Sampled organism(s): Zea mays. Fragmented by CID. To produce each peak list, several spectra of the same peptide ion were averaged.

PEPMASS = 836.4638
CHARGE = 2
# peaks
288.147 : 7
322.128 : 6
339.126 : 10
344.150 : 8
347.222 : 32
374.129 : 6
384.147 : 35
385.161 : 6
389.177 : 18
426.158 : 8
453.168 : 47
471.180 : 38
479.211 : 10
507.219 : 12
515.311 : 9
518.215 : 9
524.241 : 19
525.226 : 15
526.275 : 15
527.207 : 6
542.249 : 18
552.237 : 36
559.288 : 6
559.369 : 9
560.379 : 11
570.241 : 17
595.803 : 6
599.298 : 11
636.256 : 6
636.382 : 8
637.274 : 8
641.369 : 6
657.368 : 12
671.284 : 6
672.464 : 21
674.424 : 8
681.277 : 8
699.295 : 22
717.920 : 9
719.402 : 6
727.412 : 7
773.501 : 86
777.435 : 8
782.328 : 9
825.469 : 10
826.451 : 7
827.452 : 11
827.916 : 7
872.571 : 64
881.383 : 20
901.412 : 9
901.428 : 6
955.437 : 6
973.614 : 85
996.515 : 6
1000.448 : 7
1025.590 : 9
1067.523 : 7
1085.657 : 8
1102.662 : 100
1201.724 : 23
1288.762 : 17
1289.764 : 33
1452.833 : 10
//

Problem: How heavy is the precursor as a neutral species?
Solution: Evaluating 2 × (m/z − 1.00728) gives 1670.913 Da.

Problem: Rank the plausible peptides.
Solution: GYYSVETVTLLVSLK
Match confidence: very strong, 99%
Alternatives: none found

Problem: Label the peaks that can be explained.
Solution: {"y3": 347.222, "y5": 559.369, "y6": 672.464, "y7": 773.501, "y8": 872.571, "y9": 973.614, "y10": 1102.662, "y11": 1201.724, "y12": 1288.762, "b3": 384.147, "b4": 471.180, "b5": 570.241, "b6": 699.295, "b9": 1000.448, "y10-NH3": 1085.657, "y12-NH3++": 636.382, "y13-NH3++": 717.920, "b4-H2O": 453.168, "b5-H2O": 552.237, "b6-H2O": 681.277, "b7-H2O": 782.328, "b8-H2O": 881.383, "a5": 542.249, "a6": 671.284, "precursor-H2O++": 827.452, "precursor-NH3++": 827.916, "int YSVE": 479.211}

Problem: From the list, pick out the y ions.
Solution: y3, y5, y6, y7, y8, y9, y10, y11 and y12.

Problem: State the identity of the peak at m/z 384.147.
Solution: That peak, m/z 384.147, is b3: the first 3 residues (GYY), charge 1+.

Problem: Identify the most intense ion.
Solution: The m/z 1102.662 peak is y10, meaning the last 10 residues (ETVTLLVSLK), charge 1+.